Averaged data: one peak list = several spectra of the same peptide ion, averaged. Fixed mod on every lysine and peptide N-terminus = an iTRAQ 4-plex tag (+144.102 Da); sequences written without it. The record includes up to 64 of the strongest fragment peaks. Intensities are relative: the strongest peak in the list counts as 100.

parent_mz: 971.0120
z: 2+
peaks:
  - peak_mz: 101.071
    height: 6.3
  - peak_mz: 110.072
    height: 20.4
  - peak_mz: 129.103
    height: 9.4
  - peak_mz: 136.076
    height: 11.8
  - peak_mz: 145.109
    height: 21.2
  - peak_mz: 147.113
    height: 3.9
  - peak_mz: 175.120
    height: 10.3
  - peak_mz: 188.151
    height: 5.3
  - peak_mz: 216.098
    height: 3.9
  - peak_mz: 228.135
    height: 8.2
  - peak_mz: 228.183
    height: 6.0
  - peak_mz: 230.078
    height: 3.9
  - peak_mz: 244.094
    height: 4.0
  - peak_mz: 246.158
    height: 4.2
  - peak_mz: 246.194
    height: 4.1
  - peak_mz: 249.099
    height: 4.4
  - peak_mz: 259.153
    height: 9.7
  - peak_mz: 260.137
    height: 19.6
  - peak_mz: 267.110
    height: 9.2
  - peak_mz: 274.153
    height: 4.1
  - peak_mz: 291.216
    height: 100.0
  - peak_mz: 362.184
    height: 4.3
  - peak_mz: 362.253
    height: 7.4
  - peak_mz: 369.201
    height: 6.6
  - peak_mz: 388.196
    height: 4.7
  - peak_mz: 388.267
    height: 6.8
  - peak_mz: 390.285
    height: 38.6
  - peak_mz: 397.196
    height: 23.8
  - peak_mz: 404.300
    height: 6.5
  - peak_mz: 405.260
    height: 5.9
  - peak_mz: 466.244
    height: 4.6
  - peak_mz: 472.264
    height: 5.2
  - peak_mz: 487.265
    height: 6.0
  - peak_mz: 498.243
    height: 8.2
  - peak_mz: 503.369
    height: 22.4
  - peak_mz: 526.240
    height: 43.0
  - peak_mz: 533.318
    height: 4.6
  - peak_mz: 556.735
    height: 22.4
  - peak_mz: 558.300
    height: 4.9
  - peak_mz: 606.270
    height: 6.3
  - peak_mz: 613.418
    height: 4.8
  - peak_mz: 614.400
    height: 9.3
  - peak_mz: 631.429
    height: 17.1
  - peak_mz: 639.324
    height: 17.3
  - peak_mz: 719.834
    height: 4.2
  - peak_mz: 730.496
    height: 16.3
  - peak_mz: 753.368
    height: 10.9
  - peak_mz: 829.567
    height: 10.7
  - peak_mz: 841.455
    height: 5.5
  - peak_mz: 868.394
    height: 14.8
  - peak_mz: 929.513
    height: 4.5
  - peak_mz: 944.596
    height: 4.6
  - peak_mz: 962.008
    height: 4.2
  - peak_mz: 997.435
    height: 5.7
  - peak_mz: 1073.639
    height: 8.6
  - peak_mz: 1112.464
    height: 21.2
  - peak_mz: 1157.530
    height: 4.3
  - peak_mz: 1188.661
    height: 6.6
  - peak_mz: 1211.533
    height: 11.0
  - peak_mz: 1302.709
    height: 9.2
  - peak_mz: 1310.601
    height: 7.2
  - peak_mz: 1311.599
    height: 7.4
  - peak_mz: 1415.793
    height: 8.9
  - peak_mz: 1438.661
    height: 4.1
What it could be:
* DHELNDEDVVQLVK	firm, 99%
Modified residues: only the fixed ones; Elemental formula: C78[13C]6H137N21[15N]2O29; Monoisotopic mass: 1940.0095 Da; Bonds covered: 13 of 13; Stretches of unproven order: none
Explained peaks:
  101.071 imm. Q
  110.072 imm. H
  145.109 tag ion
  228.135 internal LN
  230.078 internal ND
  249.099 internal HE-H2O
  260.137 b1
  267.110 internal HE
  291.216 y1
  369.201 a2
  390.285 y2
  397.196 b2
  498.243 a3
  503.369 y3
  526.240 b3
  556.735 b8++
  606.270 b9++
  613.418 y4-H2O
  614.400 y4-NH3
  631.429 y4
  639.324 b4
  719.834 b11++
  730.496 y5
  753.368 b5
  829.567 y6
  841.455 y13++
  868.394 b6
  944.596 y7
  962.008 p-H2O++
  997.435 b7
  1073.639 y8
  1112.464 b8
  1188.661 y9
  1211.533 b9
  1302.709 y10
  1310.601 b10
  1311.599 b10 isotope
  1415.793 y11
  1438.661 b11

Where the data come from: Biological source: Plasmodium falciparum. Tandem mass spectra were obtained by HCD.